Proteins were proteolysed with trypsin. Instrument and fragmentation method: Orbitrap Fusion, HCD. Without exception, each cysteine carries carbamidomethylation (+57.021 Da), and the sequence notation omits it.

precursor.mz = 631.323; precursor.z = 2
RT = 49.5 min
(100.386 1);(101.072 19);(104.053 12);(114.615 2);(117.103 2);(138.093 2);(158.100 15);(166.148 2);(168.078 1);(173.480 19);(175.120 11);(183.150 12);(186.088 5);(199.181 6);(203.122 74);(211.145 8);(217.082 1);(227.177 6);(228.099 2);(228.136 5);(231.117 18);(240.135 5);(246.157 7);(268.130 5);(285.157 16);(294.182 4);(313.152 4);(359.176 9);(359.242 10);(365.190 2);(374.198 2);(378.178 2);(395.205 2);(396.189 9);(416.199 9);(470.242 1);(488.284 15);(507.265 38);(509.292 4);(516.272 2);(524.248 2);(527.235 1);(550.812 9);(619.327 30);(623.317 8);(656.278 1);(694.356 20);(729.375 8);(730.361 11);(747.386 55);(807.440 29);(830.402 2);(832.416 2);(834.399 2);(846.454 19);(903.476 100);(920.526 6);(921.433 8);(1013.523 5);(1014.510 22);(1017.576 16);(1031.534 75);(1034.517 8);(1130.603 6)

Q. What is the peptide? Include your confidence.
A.
1) MVQGVQMELAR (0.99)

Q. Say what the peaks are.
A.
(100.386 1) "none";(101.072 19) "imm Q";(104.053 12) "imm M";(114.615 2) "none";(117.103 2) "none";(138.093 2) "none";(158.100 15) "none";(166.148 2) "none";(168.078 1) "none";(173.480 19) "none";(175.120 11) "y1";(183.150 12) "none";(186.088 5) "int. QG";(199.181 6) "none";(203.122 74) "a2";(211.145 8) "none";(217.082 1) "none";(227.177 6) "none";(228.099 2) "none";(228.136 5) "int. VQ";(231.117 18) "b2";(240.135 5) "none";(246.157 7) "y2";(268.130 5) "none";(285.157 16) "int. VQG";(294.182 4) "none";(313.152 4) "none";(359.176 9) "b3";(359.242 10) "y3";(365.190 2) "y6-H2O++";(374.198 2) "y6++";(378.178 2) "none";(395.205 2) "none";(396.189 9) "none";(416.199 9) "b4";(470.242 1) "none";(488.284 15) "y4";(507.265 38) "y9-H2O++";(509.292 4) "none";(516.272 2) "y9++";(524.248 2) "none";(527.235 1) "none";(550.812 9) "none";(619.327 30) "y5";(623.317 8) "none";(656.278 1) "none";(694.356 20) "none";(729.375 8) "y6-H2O";(730.361 11) "y6-NH3";(747.386 55) "y6";(807.440 29) "none";(830.402 2) "none";(832.416 2) "none";(834.399 2) "none";(846.454 19) "y7";(903.476 100) "y8";(920.526 6) "none";(921.433 8) "none";(1013.523 5) "y9-H2O";(1014.510 22) "y9-NH3";(1017.576 16) "none";(1031.534 75) "y9";(1034.517 8) "none";(1130.603 6) "y10"
Looks chimeric with: GSTPIIAVEYGR (2+), giving y3 395.205, y4 524.248, y5 623.317, y6 694.356, y7 807.440, y8 920.526, y9 1017.576